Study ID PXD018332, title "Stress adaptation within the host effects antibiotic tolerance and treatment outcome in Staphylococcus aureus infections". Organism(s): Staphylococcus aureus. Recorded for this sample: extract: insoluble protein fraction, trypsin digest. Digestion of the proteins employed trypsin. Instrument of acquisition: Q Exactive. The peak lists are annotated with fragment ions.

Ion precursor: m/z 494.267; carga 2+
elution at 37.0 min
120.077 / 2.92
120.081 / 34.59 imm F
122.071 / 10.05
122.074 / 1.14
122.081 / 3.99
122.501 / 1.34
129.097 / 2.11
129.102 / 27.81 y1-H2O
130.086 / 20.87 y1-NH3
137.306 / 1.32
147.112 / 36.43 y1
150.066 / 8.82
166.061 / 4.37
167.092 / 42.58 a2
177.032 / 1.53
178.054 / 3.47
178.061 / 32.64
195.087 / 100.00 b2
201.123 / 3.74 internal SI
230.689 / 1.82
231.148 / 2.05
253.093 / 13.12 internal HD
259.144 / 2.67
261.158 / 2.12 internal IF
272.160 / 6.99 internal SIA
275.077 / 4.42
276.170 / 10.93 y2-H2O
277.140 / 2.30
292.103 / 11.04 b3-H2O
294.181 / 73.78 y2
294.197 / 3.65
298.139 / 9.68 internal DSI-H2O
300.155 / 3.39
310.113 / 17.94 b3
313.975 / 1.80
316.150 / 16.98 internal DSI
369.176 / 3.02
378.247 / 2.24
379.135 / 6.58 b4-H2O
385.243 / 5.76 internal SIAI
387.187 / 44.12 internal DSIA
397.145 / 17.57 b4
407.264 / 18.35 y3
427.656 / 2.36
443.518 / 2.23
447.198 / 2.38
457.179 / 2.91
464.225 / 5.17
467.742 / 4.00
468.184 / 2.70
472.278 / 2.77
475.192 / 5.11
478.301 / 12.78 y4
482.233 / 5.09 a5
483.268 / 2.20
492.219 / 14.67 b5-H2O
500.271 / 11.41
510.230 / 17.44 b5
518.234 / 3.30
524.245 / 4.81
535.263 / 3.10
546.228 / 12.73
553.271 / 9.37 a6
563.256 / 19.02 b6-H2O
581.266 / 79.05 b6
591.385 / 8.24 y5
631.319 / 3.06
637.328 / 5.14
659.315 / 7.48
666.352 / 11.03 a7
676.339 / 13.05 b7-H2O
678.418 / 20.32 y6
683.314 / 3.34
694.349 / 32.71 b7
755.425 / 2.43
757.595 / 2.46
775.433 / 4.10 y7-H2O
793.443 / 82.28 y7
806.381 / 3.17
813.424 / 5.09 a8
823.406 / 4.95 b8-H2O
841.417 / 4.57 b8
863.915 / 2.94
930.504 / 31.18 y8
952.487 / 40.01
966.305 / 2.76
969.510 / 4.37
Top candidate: GHDSIAIFK (secure, 99%)
Formula: C45H70N12O13 | Calculated mass: 986.5185 Da | Cleavages seen: 8 of 8 | Protein: Uncharacterized protein SAV1921 (SAV1921, Q99SW6) | Position in protein: 261-269 | Neutral mass: 986.519 Da | Residues whose order the peaks leave open: none